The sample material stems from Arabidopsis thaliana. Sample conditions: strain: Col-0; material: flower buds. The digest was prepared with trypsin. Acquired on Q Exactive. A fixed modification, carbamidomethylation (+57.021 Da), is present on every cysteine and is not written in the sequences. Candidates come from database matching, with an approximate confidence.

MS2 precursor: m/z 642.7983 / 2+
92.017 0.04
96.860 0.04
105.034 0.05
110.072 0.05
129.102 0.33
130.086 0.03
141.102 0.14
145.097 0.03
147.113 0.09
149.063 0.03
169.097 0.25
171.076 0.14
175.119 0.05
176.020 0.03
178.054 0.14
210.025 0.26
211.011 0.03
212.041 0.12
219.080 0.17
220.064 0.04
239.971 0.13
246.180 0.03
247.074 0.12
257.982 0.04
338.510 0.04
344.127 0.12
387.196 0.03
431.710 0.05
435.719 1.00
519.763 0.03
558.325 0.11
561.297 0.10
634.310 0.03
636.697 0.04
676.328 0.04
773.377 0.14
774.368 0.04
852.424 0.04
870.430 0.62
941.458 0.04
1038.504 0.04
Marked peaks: 147.11 -> y1 +K | 561.30 -> y5 | 676.33 -> y6 +D | 773.38 -> y7 +P | 387.20 -> y7++ | 870.43 -> y8 +P | 435.72 -> y8++ | 941.46 -> y9 +A | 519.76 -> y10++ +P | 247.07 -> b2 +DM | 344.13 -> b3 +P | 129.10 -> y1-H2O | 130.09 -> y1-NH3 | 852.42 -> y8-H2O | 219.08 -> a2 | 141.10 -> internal-PA-CO | 169.10 -> internal-PA
Best candidate: DMPAPPDGQTQK 0.99
Mass error: +0.3 ppm; Matched intensity: 67%; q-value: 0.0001